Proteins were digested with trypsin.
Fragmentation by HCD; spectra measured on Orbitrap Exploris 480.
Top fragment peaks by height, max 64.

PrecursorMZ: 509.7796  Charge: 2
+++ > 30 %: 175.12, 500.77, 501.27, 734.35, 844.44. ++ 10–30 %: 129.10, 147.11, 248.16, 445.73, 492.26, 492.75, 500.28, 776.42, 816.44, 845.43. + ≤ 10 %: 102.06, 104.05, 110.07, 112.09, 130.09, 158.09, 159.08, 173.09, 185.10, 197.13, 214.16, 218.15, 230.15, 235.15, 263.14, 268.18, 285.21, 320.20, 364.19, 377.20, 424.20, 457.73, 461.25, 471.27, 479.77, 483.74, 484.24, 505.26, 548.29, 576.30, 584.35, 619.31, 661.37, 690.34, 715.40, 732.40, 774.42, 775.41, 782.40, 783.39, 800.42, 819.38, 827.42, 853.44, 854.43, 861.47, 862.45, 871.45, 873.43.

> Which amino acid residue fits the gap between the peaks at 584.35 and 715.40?
Observed difference: 131.05. Matching residue: methionine (M). Residue mass: 131.04.

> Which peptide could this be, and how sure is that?
- KRGELMER (99%)

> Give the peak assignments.
* 102.06 = imm E
* 104.05 = imm M
* 112.09 = imm R-17
* 158.09 = y1-17
* 175.12 = y1
* 268.18 = b2-17
* 285.21 = b2
* 445.73 = y7^2
* 471.27 = b4
* 500.77 = parent-18^2
* 501.27 = parent-17^2
* 548.29 = y4
* 584.35 = b5
* 715.40 = b6
* 734.35 = y6
* 816.44 = a7
* 827.42 = b7-17
* 844.44 = b7
* 873.43 = y7-17
Further peaks fit a co-eluting peptide: AEENAQAMR [z=2] - y3 377.20, y4 505.26, y5 576.30, y6 690.34, y7 819.38